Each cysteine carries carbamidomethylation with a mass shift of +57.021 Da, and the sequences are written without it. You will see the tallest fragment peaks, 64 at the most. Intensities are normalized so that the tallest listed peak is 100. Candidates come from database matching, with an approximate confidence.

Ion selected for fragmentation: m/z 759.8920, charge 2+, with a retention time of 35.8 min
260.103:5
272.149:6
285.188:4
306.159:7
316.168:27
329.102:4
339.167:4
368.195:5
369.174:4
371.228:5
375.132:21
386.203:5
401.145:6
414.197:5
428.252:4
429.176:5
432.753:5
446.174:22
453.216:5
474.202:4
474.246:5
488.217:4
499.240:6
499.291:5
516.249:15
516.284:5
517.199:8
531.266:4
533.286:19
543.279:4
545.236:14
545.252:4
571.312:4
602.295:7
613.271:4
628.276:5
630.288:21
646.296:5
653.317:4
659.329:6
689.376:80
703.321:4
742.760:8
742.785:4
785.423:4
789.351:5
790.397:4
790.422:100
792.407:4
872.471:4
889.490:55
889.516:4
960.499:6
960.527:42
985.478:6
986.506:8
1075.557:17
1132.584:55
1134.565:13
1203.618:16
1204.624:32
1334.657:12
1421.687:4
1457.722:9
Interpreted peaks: 306.16 [y2 +MR]; 533.29 [y4 +QV]; 689.38 [y6 +GV]; 790.42 [y7 +T]; 889.49 [y8 +V]; 960.53 [y9 +A]; 1075.56 [y10 +D]; 1132.58 [y11 +G]; 1203.62 [y12 +A]; 1334.66 [y13 +M]; 316.17 [b3 +AIM]; 630.29 [b7]; 986.51 [b11]; 872.47 [y8-17]; 602.30 [a7]; 375.13 [internal-MAGD]; 386.20 [internal-TGVQ]
Candidate sequences:
#1 AIMAGDAVTGVQVMR [firm]
Modifications: none; Molecular formula: C63H111N19O20S2; Precursor mass error: +0.0 ppm; Share of listed intensity explained: 62%; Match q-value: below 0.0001; Source protein: Methionyl-tRNA formyltransferase (fmt, B8GYF1); Precursor neutral mass: 1517.769 Da

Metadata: Sampled organism(s): Caulobacter vibrioides NA1000. The sample: strain: NA1000; material: whole cells. The enzyme used for digestion was trypsin. Instrument used: timsTOF Pro.